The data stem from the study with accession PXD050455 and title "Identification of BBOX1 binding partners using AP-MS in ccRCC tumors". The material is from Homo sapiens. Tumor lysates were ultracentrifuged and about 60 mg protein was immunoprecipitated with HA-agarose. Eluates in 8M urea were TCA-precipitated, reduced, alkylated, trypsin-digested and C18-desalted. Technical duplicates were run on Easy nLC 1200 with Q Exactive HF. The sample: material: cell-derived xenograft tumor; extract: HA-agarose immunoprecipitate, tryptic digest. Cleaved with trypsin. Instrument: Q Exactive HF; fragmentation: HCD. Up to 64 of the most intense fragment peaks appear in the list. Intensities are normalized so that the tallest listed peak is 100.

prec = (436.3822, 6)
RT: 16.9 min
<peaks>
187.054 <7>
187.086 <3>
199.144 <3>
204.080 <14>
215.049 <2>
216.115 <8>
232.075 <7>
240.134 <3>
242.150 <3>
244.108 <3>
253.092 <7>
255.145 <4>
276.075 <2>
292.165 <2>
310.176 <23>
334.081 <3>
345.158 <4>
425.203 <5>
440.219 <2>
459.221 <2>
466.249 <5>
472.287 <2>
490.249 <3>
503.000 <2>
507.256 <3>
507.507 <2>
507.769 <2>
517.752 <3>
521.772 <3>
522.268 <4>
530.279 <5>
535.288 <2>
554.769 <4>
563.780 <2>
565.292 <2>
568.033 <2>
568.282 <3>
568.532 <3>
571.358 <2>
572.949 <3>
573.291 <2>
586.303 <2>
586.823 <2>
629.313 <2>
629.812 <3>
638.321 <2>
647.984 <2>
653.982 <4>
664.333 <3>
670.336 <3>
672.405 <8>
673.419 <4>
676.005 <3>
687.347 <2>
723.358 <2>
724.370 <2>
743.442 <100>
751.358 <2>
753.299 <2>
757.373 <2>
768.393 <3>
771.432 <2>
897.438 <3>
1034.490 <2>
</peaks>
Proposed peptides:
  C[+57.0215]ALGWDHQEKLQLHESQKDYK (prob. 0.90)
Calculated monoisotopic mass: 2612.2442 Da
Explained intensity: 29%
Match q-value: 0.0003
Protein match: Src substrate cortactin (CTTN, Q14247)
Protein positions: 246-266
Protein's organism: Homo sapiens
Observed mass: 2612.250 Da
Stretches of unproven order: C1-A2, G4-W5, D6-L11, Q12-L13, S16-K18, Y20-K21
Labelled peaks:
- a2, 204.080
- b2, 232.075
- int ALG, 242.150
- y2-18, 292.165
- y2, 310.176
- b3, 345.158
- y3, 425.203
- y7-18(2+), 440.219
- int SQKD, 459.221
- y8(2+), 517.752
- y4-18, 535.288
- y9-18(2+), 565.292
- b14(3+), 572.949
- y10-18(2+), 629.313
- y10-17(2+), 629.812
- y10(2+), 638.321
- y5-17, 664.333
- y16(3+), 676.005
- y6-17, 751.358
- y6, 768.393
- y7, 897.438
- y8, 1034.490